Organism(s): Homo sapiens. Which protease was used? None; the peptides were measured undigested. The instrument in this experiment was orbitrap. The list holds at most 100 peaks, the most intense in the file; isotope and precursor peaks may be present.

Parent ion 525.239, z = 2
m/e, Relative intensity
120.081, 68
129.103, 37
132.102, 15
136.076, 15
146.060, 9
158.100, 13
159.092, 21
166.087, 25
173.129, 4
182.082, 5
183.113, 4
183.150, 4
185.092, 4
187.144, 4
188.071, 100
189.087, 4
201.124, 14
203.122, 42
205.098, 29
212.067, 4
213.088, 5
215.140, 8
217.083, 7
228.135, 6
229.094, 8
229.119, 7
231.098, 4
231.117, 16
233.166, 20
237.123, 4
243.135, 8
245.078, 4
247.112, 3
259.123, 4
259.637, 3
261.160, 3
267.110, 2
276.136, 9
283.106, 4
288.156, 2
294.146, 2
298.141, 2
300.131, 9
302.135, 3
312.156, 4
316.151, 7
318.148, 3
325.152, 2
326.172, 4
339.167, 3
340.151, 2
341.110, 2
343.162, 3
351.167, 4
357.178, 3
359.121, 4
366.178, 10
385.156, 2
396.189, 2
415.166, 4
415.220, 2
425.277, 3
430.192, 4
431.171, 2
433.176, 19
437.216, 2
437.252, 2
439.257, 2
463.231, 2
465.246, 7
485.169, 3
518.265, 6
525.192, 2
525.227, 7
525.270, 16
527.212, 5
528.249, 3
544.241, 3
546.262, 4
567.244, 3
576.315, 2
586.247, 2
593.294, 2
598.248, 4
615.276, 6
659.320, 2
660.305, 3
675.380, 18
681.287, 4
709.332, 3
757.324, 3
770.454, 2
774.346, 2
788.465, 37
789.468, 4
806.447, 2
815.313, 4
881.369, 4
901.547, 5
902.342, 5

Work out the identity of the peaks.
W immonium = 159.092, a2 = 203.122, y1 = 205.098, b2 = 231.117, y2 = 276.136, b3 = 318.148, b4-H2O = 415.166, b4 = 433.176, a5 = 518.265, b5-H2O = 528.249, b5 = 546.262, b6 = 660.305, b7-NH3 = 757.324, b7 = 774.346

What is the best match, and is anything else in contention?
MVSDINNAW (secure)

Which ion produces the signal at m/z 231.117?
mz=231.117; ion=b2; description=the first 2 residues (MV), charge 1+

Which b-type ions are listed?
b2, b3, b4, b5, b6 and b7.

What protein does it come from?
Alpha-actinin-1 (ACTN1, P12814), residues 360 to 368.

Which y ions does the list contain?
y1 and y2.